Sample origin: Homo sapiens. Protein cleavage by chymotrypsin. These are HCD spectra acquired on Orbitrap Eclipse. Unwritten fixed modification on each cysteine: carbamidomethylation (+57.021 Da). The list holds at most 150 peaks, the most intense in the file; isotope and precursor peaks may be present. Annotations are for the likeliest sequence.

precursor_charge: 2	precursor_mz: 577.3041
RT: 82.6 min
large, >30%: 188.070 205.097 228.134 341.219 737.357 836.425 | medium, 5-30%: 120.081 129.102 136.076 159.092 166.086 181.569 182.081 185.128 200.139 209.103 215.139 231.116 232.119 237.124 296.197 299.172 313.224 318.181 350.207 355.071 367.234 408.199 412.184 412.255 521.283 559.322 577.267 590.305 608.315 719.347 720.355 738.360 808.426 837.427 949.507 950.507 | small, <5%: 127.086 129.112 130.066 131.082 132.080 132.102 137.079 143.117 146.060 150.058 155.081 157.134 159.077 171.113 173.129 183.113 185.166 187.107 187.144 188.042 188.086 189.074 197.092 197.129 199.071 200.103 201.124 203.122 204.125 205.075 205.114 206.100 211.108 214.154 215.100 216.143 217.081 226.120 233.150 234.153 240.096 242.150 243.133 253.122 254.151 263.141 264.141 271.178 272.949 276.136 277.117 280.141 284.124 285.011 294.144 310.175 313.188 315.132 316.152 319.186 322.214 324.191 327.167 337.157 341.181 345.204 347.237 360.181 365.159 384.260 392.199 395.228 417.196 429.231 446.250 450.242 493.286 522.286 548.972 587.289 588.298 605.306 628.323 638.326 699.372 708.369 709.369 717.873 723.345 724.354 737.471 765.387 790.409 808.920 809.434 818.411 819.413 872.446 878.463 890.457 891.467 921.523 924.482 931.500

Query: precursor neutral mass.
By the relation M = (m/z − 1.00728) × 2, M is 1152.594 Da.

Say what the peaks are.
y1 at 205.10, y2 at 318.18, b2 at 209.10, b3 at 280.14, b4 at 408.20, b5 at 521.28, b6 at 608.32, b7 at 737.36, b8 at 836.43, b9 at 949.51, b6-H2O at 590.31, b7-H2O at 719.35, b7-H2O++ at 360.18, b8-H2O at 818.41, b9-H2O at 931.50, a5 at 493.29, a8 at 808.43, int. AQL at 313.19, int. SEV at 316.15, int. HAQL at 450.24, W immonium at 159.09, y1 M+1 at 206.10, y2 M+1 at 319.19, b5 M+1 at 522.29, b7-H2O M+1 at 720.36, b7 M+1 at 738.36, a8 M+1 at 809.43, b8 M+1 at 837.43, b9 M+1 at 950.51

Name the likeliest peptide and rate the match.
AHAQLSEVLW
How sure: very strong, 99%
Other candidates: nothing close

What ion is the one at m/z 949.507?
m/z 949.507 = b9; the first 9 residues (AHAQLSEVL), charge 1+.

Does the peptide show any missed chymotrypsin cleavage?
2, namely after L5 and L9.

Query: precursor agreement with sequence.
Calculated m/z 577.3037 implies an error of +0.8 ppm.

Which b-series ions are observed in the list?
b2, b3, b4, b5, b6, b7, b8 and b9.